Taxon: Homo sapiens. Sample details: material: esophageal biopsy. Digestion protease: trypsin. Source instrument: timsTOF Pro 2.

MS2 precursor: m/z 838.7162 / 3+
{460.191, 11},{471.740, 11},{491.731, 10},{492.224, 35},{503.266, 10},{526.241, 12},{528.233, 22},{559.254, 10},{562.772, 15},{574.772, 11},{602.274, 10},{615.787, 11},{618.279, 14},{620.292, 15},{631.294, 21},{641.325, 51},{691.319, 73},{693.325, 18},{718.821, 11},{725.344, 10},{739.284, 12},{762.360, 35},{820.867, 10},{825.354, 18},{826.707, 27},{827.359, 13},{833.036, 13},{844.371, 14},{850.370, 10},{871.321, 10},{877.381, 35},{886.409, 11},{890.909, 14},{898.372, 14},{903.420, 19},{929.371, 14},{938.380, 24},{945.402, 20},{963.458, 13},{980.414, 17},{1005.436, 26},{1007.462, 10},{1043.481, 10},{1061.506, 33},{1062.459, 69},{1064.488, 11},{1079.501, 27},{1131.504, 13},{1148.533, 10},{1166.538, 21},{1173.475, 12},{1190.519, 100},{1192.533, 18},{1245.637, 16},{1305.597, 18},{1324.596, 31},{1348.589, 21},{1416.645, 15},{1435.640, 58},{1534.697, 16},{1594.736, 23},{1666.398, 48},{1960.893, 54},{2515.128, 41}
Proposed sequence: no confident match